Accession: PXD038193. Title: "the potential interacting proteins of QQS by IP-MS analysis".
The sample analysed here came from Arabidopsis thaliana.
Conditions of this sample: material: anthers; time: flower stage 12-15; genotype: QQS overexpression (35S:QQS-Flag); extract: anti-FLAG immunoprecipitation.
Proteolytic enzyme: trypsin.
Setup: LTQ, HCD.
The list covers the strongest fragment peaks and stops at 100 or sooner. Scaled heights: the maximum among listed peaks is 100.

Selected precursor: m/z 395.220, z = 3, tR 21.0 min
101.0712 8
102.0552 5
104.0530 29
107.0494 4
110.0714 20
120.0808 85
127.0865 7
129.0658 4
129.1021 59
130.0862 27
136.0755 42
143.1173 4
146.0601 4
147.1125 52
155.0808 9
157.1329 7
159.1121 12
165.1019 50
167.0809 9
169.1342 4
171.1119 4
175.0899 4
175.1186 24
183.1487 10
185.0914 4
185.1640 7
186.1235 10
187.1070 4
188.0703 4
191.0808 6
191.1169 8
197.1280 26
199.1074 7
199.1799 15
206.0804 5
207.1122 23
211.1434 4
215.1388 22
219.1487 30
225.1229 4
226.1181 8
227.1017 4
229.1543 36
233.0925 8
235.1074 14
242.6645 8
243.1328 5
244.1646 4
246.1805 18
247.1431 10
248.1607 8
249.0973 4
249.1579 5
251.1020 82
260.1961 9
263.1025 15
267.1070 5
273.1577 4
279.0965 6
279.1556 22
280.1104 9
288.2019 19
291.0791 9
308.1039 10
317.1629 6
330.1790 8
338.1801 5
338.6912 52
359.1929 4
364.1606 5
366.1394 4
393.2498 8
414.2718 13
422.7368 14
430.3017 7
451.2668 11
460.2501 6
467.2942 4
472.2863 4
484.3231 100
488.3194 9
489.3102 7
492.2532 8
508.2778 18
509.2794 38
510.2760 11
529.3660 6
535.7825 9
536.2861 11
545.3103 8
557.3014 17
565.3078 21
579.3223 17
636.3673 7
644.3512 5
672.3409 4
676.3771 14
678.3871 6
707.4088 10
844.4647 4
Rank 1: LPEHAFLQTK
Confidence: 95%
Lower-ranked matches: none found
Chemical formula: C55H86N14O15
Monoisotopic mass: 1182.6397 Da
Intensity explained: 23%
Bonds covered: 7 of 9
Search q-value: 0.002
Observed mass: 1182.638 Da
Residues the ladder does not order: F6-Q8
Assignments: 101.0712 Imm-Q; 102.0552 Imm-E; 110.0714 Imm-H; 120.0808 Imm-F; 129.1021 y1-H2O; 130.0862 y1-NH3; 147.1125 y1; 183.1487 a2; 211.1434 b2; 248.1607 y2; 359.1929 y3-NH3; 422.7368 y7 2+; 535.7825 y9 2+; 536.2861 y9 2+ iso1; 636.3673 y5; 707.4088 y6; 844.4647 y7